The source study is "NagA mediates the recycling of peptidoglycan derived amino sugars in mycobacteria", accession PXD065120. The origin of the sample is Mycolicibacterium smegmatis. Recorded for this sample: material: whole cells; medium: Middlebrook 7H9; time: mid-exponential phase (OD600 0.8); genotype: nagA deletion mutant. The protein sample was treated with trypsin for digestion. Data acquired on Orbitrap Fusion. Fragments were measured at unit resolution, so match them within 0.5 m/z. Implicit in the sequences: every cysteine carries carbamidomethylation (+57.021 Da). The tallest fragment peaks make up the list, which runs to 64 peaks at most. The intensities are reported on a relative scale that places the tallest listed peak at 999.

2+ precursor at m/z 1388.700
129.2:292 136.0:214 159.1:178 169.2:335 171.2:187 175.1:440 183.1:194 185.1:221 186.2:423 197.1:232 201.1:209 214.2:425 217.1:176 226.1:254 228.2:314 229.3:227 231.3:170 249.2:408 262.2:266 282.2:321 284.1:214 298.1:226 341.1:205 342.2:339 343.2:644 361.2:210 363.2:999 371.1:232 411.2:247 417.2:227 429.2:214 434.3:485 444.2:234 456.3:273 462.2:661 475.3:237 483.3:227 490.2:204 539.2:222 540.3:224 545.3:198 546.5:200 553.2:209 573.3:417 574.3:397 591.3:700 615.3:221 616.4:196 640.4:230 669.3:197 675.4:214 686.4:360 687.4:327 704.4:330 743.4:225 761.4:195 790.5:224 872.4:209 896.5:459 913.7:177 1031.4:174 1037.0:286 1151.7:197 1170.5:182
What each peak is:
- y1-H2O, 129.2
- Y immonium, 136.0
- y2-H2O, 228.2
- b2, 249.2
- b3, 363.2
- a4, 434.3
- b4-H2O, 444.2
- b4, 462.2
- b5-H2O, 573.3
- b5, 591.3
- y6, 675.4
- b6-H2O, 686.4
- b6, 704.4
- y7, 790.5
- b8, 872.4
- y15²⁺, 896.5
- y9, 1031.4
- y18²⁺, 1037.0
Possible peptides: {"TFNVEIPAIPYEELEKLDDEGQVK": 0.90}
Mods: none | Formula: C125H194N28O43 | Monoisotopic mass: 2775.3855 Da | Explained intensity: 38% | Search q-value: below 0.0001 | Order not shown by the fragments: T1-F2, P7-A8, P10-E15, K16-L17, D19-K24